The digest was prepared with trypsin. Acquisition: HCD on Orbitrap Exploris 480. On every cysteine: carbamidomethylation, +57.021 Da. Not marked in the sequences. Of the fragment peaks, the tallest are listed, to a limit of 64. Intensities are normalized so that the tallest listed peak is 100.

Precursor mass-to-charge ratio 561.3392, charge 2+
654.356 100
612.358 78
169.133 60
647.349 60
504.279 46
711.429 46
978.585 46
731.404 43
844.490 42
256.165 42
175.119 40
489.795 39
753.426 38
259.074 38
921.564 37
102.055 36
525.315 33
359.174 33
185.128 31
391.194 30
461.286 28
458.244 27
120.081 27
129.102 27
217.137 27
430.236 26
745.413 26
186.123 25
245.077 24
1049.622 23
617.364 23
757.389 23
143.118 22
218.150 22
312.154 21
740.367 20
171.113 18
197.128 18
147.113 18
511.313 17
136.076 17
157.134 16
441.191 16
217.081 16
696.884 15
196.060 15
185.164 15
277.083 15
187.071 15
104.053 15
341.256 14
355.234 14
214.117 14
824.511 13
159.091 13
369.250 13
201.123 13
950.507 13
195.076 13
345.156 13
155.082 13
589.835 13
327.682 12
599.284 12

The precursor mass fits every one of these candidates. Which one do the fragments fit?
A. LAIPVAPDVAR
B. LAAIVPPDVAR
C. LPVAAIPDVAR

Option B, LAAIVPPDVAR. The number of matched b and y ions is 2 for A, 7 for B and 1 for C.

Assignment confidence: almost certain
Labelled peaks:
654.356: y6
256.165: b3
175.119: y1
753.426: y7
185.128: b2
157.134: a2
341.256: a4
369.250: b4
327.682: y6++
Probable second peptide in the scan: IMNVIGEPVDEAGPLVTAHKR (4+, m/z 562.30): b3 359.174, b4 458.244, y4 511.313, y5 612.358, y6 711.429, b7 757.389, y7 824.511, y8 921.564, y9 978.585, y10 1049.622